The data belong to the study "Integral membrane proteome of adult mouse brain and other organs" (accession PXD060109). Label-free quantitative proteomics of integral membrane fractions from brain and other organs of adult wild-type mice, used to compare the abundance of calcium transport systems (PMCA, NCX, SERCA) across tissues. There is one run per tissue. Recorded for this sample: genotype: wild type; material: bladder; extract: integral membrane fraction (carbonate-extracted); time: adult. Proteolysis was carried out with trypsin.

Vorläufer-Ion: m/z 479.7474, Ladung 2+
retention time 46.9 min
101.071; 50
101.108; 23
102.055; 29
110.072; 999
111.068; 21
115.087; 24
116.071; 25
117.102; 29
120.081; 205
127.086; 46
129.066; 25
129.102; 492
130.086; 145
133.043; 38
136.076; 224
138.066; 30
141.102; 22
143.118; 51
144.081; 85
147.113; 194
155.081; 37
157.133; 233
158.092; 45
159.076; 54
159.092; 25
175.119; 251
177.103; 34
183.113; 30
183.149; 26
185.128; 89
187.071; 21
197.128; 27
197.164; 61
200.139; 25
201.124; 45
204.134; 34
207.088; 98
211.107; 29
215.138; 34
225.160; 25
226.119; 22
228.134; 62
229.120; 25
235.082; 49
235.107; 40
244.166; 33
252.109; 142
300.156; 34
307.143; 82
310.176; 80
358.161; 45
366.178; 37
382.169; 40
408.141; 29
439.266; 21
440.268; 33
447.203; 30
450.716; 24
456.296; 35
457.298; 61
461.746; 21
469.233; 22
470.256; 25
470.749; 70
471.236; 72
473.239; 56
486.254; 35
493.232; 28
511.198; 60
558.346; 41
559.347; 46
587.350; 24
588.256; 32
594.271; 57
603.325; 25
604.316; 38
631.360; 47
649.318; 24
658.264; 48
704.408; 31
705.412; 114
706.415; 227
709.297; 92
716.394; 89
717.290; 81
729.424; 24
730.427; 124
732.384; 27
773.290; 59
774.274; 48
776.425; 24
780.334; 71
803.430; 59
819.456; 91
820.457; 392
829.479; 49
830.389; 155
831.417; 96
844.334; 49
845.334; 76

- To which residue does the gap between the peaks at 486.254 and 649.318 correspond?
  The peaks are 163.064 apart, matching tyrosine (Y) with residue mass 163.063.

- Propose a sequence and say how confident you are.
  KLEDYYK
Estimated confidence: confident, 99%
Competing matches: none close

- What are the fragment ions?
  129.102 (y1-H2O) | 136.076 (immonium Y) | 147.113 (y1) | 830.389 (y6) | 130.086 (y1-NH3) | 310.176 (y2) | 471.236 (precursor-NH3++) | 473.239 (y3) | 486.254 (b4) | 102.055 (immonium E) | 225.160 (b2-NH3) | 649.318 (b5) | 101.108 (a1) | 469.233 (b4-NH3)

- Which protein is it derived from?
  Syntaxin-binding protein 3 (Stxbp3, Q60770), residues 214 to 220; it is shared, with other genes numbering 1.

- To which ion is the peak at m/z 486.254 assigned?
  The ion at m/z 486.254 is b4, corresponding to the first 4 residues (KLED), charge 1+.

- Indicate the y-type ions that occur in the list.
  y1, y2, y3 and y6.

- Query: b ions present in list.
  b4 and b5.